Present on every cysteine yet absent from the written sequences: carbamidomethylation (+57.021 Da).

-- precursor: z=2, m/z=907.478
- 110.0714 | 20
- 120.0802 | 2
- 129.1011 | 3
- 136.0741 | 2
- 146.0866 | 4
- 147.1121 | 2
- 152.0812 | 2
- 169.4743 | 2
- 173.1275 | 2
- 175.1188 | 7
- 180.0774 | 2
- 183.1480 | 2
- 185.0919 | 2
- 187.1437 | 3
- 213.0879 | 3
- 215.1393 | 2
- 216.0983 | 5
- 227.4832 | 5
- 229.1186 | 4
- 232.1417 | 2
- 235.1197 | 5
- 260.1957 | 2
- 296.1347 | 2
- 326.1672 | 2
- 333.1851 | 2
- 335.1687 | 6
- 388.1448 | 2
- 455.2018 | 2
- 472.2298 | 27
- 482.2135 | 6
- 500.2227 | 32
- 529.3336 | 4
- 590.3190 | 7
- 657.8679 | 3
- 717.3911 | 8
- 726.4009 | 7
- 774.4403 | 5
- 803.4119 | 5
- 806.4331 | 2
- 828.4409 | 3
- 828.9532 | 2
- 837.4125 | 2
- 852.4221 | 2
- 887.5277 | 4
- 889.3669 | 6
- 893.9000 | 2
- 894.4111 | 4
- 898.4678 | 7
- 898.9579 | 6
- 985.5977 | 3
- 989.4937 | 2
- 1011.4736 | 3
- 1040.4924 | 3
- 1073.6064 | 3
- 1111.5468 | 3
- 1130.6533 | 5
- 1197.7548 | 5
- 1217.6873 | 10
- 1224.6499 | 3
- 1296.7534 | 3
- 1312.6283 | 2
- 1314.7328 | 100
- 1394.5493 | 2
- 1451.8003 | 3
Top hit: SAGFHPSGSVLAIGTVTGR
P(correct): 99%
PTMs: none | Calculated monoisotopic mass: 1812.9482 Da | Bonds covered: 13 of 18 | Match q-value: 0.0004 | Measured neutral mass: 1812.941 Da | Residues whose order the peaks leave open: S1-A2, G8-V10, G14-V16
Matched peaks:
- 110.0714 | 20 <imm H>
- 120.0802 | 2 <imm F>
- 129.1011 | 3 <?>
- 136.0741 | 2 <?>
- 146.0866 | 4 <?>
- 147.1121 | 2 <?>
- 152.0812 | 2 <?>
- 169.4743 | 2 <?>
- 173.1275 | 2 <?>
- 175.1188 | 7 <y1>
- 180.0774 | 2 <?>
- 183.1480 | 2 <?>
- 185.0919 | 2 <int(PS)>
- 187.1437 | 3 <?>
- 213.0879 | 3 <?>
- 215.1393 | 2 <?>
- 216.0983 | 5 <b3>
- 227.4832 | 5 <?>
- 229.1186 | 4 <?>
- 232.1417 | 2 <y2>
- 235.1197 | 5 <int(HP)>
- 260.1957 | 2 <?>
- 296.1347 | 2 <?>
- 326.1672 | 2 <?>
- 333.1851 | 2 <y3>
- 335.1687 | 6 <?>
- 388.1448 | 2 <?>
- 455.2018 | 2 <?>
- 472.2298 | 27 <a5>
- 482.2135 | 6 <b5-H2O>
- 500.2227 | 32 <b5>
- 529.3336 | 4 <?>
- 590.3190 | 7 <y6>
- 657.8679 | 3 <y14++>
- 717.3911 | 8 <y15-H2O++>
- 726.4009 | 7 <y15++>
- 774.4403 | 5 <y8>
- 803.4119 | 5 <?>
- 806.4331 | 2 <?>
- 828.4409 | 3 <y17++>
- 828.9532 | 2 <?>
- 837.4125 | 2 <?>
- 852.4221 | 2 <?>
- 887.5277 | 4 <y9>
- 889.3669 | 6 <?>
- 893.9000 | 2 <?>
- 894.4111 | 4 <?>
- 898.4678 | 7 <precursor-H2O++>
- 898.9579 | 6 <precursor-NH3++>
- 985.5977 | 3 <?>
- 989.4937 | 2 <?>
- 1011.4736 | 3 <?>
- 1040.4924 | 3 <?>
- 1073.6064 | 3 <?>
- 1111.5468 | 3 <b12>
- 1130.6533 | 5 <y12>
- 1197.7548 | 5 <?>
- 1217.6873 | 10 <y13>
- 1224.6499 | 3 <b13>
- 1296.7534 | 3 <?>
- 1312.6283 | 2 <?>
- 1314.7328 | 100 <y14>
- 1394.5493 | 2 <?>
- 1451.8003 | 3 <y15>

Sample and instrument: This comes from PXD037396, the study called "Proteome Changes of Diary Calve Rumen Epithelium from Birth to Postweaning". Sample origin: Bos taurus. The peptides result from digestion with trypsin. Mass spectrometer: Q Exactive HF. Fragmentation method: HCD.